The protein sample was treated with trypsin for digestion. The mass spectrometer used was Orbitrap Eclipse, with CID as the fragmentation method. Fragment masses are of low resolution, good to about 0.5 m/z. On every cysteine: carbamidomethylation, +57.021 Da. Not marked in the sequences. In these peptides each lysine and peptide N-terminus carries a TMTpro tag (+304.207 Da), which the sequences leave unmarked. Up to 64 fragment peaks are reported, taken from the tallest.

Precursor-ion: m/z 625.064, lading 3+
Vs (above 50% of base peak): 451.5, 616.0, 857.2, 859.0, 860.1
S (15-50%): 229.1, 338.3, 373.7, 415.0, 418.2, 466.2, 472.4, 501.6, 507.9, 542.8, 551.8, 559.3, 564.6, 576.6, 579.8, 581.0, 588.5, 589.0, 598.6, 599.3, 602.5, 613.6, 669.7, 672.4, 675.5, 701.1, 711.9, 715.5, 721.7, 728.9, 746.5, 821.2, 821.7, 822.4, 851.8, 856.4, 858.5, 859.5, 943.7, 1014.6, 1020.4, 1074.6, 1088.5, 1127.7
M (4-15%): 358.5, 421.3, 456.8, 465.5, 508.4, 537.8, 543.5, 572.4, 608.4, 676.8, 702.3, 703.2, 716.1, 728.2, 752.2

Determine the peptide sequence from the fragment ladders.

Precursor neutral mass is 1872.170 Da (m/z 625.064, charge state 3+).

For the y series, read from the C-terminus and start from water plus a proton (19.018):
y1 451.5: +432.5 = K(+304.21)
y2 588.5: +137.0 = H
y3 675.5: +87.0 = S
y4 746.5: +71.0 = A
y5 859.5: +113.0 = L/I
Delta (MH+ - last y): 1013.7 = residues not identified by this step

From the N-terminus, the b series, with one proton (1.007) as its origin:
b1 418.2: +417.2 = L/I with the terminal +304.21
b3 602.5: +184.3 = a gap consistent with A + L/I, or P + S
b4 715.5: +113.0 = L/I
b6 943.7: +228.2 = a gap consistent with D + L/I, or E + V, or M + P, or N + N
b7 1014.6: +70.9 = A
b8 1127.7: +113.1 = L/I

These singly charged ions give only part of the sequence: L{184.3}L{228.2}ALASHK. Any L could be I.

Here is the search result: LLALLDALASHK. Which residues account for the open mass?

184.3 Da is LA, whose residues add up to 184.121.
228.2 Da is LD, whose residues add up to 228.111.
Its calculated mass is 1872.169 Da, and the precursor gives 1872.170.

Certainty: 99%
Peak annotations: 451.5 is y1 | 588.5 is y2 | 675.5 is y3 | 338.3 is y3 2+ | 746.5 is y4 | 373.7 is y4 2+ | 859.5 is y5 | 466.2 is y6 2+ | 579.8 is y8 2+ | 672.4 is y10 2+ | 418.2 is b1 | 602.5 is b3 | 715.5 is b4 | 415.0 is b5 2+ | 943.7 is b6 | 472.4 is b6 2+ | 1014.6 is b7 | 507.9 is b7 2+ | 1127.7 is b8 | 564.6 is b8 2+ | 711.9 is b11 2+ | 703.2 is b11-H2O 2+